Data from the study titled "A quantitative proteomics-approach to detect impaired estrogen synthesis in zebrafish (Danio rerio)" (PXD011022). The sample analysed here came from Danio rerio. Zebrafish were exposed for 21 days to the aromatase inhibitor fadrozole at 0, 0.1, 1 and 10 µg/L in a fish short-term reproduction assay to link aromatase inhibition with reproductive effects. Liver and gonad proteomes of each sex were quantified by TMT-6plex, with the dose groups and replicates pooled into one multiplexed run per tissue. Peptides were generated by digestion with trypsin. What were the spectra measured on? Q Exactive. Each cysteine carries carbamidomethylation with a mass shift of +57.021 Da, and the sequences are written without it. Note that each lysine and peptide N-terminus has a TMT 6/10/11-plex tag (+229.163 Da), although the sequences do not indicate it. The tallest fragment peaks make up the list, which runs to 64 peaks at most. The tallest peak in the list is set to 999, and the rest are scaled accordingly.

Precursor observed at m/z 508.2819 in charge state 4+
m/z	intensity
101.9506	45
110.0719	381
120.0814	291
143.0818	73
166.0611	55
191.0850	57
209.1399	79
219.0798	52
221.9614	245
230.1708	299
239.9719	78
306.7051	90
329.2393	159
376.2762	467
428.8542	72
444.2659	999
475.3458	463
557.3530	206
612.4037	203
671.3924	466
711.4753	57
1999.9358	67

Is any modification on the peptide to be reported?
No reportable modification.

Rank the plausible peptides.
VDINPASMFDVHVK, probability 99%

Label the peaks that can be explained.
[(110.0719, "H immonium"), (120.0814, "F immonium"), (191.0850, "int(SM-CO)"), (219.0798, "int(SM)"), (230.1708, "tag ion"), (306.7051, "y3++"), (329.2393, "b1"), (376.2762, "y1"), (444.2659, "b2"), (475.3458, "y2"), (557.3530, "b3"), (612.4037, "y3"), (671.3924, "b4"), (711.4753, "y4")]

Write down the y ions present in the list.
y1, y2, y3 and y4.

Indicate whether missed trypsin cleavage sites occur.
No.

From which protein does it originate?
Glycogen phosphorylase, liver form isoform X2 (pygl, A0AC58H0W7), residues 565 to 578.

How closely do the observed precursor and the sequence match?
Theory gives m/z 508.2841; the error is then -4.3 ppm.